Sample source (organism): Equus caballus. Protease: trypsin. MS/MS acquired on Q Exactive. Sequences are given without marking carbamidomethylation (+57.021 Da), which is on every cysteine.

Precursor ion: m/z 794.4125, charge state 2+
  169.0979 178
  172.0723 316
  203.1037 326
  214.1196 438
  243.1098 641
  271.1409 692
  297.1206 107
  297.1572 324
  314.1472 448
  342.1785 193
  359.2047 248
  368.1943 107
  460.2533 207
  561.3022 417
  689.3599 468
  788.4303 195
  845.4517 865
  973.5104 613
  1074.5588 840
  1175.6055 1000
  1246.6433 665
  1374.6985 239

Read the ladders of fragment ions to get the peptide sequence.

Converting the precursor at m/z 794.4125 (2+) to neutral mass gives 1586.810 Da.

y fragments, read from the C-terminus, starting with one water and one proton (19.018):
y2 203.1037: +184.0859 = perhaps P + S (order unknown)
y3 359.2047: +156.1010 = R
y4 460.2533: +101.0486 = T
y5 561.3022: +101.0489 = T
y6 689.3599: +128.0577 = Q
y7 788.4303: +99.0704 = V
y8 845.4517: +57.0214 = G
y9 973.5104: +128.0587 = Q
y10 1074.5588: +101.0484 = T
y11 1175.6055: +101.0467 = T
y12 1246.6433: +71.0378 = A
y? 1374.6985: +128.0552 = perhaps Q, or A + G (order unknown)
Spacing between the final y ion and MH+: 213.12 = perhaps G + R, or N + V (order unknown)

The b-ion series, read from the N-terminus, with a start of 1.007 (one proton):
b2 214.1196: +213.1123 = perhaps G + R, or N + V (order unknown)
b3 271.1409: +57.0213 = G
b4 342.1785: +71.0376 = A

Partial sequence: [213.1123]GAATTQGVQTTR[184.0859].

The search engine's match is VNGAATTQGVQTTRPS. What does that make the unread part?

VN accounts for the 213.1123 gap (calc. 213.111).
PS accounts for the 184.0859 gap (calc. 184.085).
Whole peptide: calculated 1586.801 Da, measured 1586.810.

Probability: 0.99
Labelled peaks: y11 1175.6055, y8 845.4517, y10 1074.5588, b3 271.1409, y12 1246.6433, internal NGA 243.1098, y9 973.5104, y6 689.3599, internal NGAA 314.1472, b2 214.1196, y5 561.3022, y2 203.1037, internal NG 172.0723, y3 359.2047, y14 1374.6985, y4 460.2533, y7 788.4303, b4 342.1785